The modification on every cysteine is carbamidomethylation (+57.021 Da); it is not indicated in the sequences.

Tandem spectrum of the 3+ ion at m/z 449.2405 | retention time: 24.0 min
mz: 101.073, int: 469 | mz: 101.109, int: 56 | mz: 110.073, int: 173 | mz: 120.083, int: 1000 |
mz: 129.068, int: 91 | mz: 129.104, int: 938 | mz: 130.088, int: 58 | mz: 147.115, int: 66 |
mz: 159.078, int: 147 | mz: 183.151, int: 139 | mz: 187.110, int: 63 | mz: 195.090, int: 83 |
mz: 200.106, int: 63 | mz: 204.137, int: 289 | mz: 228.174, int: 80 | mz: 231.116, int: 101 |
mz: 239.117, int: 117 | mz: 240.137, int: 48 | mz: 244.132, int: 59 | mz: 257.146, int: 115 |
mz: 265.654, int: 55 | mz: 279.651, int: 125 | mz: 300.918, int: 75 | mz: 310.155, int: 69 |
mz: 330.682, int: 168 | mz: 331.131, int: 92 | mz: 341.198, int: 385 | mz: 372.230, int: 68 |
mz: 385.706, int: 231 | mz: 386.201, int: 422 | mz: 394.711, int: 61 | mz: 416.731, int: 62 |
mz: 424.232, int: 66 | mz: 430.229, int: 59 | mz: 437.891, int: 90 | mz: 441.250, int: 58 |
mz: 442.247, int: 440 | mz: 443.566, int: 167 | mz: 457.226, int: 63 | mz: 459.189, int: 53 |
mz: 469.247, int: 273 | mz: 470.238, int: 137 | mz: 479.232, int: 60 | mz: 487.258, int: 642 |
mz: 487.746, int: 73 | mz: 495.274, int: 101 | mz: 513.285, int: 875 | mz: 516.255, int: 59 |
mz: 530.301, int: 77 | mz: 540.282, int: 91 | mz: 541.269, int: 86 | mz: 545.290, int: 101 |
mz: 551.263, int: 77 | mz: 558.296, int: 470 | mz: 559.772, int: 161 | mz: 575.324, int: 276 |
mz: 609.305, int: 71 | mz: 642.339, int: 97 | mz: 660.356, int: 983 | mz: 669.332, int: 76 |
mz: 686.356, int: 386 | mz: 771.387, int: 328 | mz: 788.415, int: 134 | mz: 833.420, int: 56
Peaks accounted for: Imm-Q (101.073), a1 (101.109), Imm-H (110.073), Imm-F (120.083), y1-H2O (129.104), y1-NH3 (130.088), y1 (147.115), y2-NH3 (187.110), internal-HG (195.090), internal-AQ (200.106), y2 (204.137), b2 (228.174), internal-TH (239.117), b5++ (244.132), y5++ (257.146), b6++ (279.651), internal-ATH (310.155), y6++ (330.682), internal-SGN(+0.98)A (331.131), y3 (341.198), b4 (372.230), y7-H2O++ (385.706), y7-NH3++ (386.201), y7++ (394.711), y4-H2O (424.232), y8++ (430.229), y4 (442.247), precursor-NH3+++ (443.566), internal-FATH (457.226), b5-H2O (469.247), y9-NH3++ (479.232), b5 (487.258), y9++ (487.746), y5-H2O (495.274), y5 (513.285), y10++ (516.255), a6 (530.301), b6-H2O (540.282), b6-NH3 (541.269), y11-NH3++ (551.263), b6 (558.296), y11++ (559.772), y12++ (609.305), y6-H2O (642.339), y6 (660.356), b7-NH3 (669.332), b7 (686.356), y7-NH3 (771.387), y7 (788.415), b8 (833.420)
Top hit: KVSGN(+0.98)AQFATHGK
Probability: 99%
Next best: none found
Theoretical neutral mass: 1344.6786 Da
Share of listed intensity explained: 89%
Protein match: lipoate--protein ligase (lplJ, A0A1D2LUD1)
Order not shown by the fragments: none

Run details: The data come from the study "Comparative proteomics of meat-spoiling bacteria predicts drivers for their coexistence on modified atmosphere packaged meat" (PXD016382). Sample conditions: material: bacterial cells; medium: meat simulation medium; time: exponential growth phase. The digest was prepared with trypsin. For these measurements the instrument was Q Exactive HF-X and fragmentation was done by HCD.